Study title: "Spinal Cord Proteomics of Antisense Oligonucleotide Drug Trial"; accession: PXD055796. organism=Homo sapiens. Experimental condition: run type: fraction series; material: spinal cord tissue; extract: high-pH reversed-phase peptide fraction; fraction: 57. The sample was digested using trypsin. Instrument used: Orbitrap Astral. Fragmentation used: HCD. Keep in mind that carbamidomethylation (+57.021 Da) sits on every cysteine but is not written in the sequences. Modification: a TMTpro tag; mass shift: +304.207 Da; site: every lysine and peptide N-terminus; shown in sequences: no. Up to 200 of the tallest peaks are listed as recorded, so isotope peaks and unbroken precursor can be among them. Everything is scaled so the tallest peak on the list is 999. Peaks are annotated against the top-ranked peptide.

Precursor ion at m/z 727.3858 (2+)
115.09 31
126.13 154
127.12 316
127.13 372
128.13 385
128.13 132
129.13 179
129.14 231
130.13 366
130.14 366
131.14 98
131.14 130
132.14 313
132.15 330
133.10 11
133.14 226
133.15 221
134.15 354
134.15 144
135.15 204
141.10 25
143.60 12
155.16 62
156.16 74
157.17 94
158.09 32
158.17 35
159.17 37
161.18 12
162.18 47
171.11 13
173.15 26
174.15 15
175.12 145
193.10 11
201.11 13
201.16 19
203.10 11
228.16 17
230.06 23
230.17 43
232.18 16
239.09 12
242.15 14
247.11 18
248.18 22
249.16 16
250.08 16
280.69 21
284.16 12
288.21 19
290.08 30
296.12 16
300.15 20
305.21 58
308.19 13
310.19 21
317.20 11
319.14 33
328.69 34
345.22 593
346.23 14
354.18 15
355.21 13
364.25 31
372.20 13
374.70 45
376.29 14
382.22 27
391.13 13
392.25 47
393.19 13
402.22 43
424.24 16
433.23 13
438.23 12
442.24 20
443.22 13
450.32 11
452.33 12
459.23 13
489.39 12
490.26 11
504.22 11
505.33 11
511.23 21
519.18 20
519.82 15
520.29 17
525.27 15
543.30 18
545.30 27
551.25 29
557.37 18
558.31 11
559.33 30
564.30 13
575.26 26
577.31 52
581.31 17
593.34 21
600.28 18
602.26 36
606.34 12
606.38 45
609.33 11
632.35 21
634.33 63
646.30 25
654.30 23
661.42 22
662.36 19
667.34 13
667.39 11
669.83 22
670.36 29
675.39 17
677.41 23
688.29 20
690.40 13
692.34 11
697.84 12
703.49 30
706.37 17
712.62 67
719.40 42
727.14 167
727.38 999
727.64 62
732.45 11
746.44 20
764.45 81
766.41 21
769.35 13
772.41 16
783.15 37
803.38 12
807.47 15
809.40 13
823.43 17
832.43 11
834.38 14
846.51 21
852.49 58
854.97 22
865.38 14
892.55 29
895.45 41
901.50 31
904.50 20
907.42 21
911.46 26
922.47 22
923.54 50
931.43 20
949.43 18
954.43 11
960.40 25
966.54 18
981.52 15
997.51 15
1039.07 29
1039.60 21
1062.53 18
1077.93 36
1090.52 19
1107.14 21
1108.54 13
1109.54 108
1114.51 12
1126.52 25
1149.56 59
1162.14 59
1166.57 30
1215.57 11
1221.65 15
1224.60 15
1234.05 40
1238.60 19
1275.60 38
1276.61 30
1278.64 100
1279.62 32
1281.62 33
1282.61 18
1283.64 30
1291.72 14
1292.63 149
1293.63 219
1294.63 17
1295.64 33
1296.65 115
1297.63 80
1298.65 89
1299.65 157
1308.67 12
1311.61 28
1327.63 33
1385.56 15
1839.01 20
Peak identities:
727.38  p++
345.22  y3+
128.13  reporter ion
127.13  reporter ion
130.14  reporter ion
130.13  reporter ion
134.15  reporter ion
132.15  reporter ion
127.12  reporter ion
132.14  reporter ion
129.14  reporter ion
133.14  reporter ion
133.15  reporter ion
135.15  reporter ion
129.13  reporter ion
126.13  reporter ion
175.12  y1+
134.15  reporter ion
128.13  reporter ion
131.14  reporter ion
1109.54  b7+
131.14  reporter ion
305.21  cleaved tag
392.25  b1+
606.38  b3+
895.45  b5+
158.09  y1-NH3+
364.25  a1+
559.33  y5+
1166.57  b8+
670.36  y6-H2O+
766.41  b4+
931.43  y8-H2O+
442.24  y4-H2O+
288.21  y2+
949.43  y8+
1062.53  y9+
346.23  y3+ isotope
443.22  y4-NH3+
391.13  internal TCE
505.33  b2+
Best match: SLTCEVDGLR
How sure: 0.99
Not ruled out: none close
Molecular formula: C54[13C]7H105N15[15N]2O21S | Theoretical neutral mass: 1452.7567 Da | Error: +0.2 ppm | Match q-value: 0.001 | Protein match: Peripherin (PRPH, P41219) | Species: Homo sapiens | Measured neutral mass: 1452.757 Da | Order taken from the database: V6-D7